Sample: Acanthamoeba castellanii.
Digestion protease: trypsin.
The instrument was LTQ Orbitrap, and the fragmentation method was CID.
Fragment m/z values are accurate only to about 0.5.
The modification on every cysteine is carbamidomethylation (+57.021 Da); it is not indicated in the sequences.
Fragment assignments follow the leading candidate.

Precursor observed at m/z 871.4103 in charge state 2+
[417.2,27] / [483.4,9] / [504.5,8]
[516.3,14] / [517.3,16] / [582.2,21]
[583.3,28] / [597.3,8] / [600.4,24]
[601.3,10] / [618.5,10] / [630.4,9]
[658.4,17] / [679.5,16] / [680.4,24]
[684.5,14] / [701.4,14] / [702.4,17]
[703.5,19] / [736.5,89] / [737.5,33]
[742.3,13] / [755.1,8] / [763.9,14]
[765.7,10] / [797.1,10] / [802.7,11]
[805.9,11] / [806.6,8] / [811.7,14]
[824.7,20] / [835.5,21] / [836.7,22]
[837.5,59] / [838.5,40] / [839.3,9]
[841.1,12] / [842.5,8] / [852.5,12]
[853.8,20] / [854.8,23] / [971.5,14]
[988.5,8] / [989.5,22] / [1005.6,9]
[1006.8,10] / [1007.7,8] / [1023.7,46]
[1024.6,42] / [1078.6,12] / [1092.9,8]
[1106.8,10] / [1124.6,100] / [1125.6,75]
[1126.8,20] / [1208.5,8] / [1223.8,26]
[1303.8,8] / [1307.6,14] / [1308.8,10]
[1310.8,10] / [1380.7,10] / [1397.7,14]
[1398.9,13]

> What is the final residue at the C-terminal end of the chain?
R, that is, arginine.

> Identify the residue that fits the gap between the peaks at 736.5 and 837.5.
A residue mass of 101.0, that of threonine (T), matches the observed gap of 101.0.

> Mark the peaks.
- 417.2: y3
- 516.3: y4
- 679.5: y5
- 736.5: y6
- 837.5: y7
- 1023.7: y8
- 1124.6: y9
- 1223.8: y10
- 1310.8: y11
- 1397.7: y12
- 763.9: y13^2
- 618.5: b6
- 1005.6: y8-H2O
- 755.1: y13-H2O^2
- 600.4: b6-H2O
- 701.4: b7-H2O
- 702.4: b7-NH3
- 988.5: b9-H2O
- 989.5: b9-NH3
- 1208.5: b11-H2O
- 1307.6: b12-H2O
- 737.5: y6+i
- 838.5: y7+i
- 1125.6: y9+i
- 1308.8: b12-H2O+i
- 1398.9: y12+i

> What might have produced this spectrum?
  NTESSVTWTGYVQNR | 99%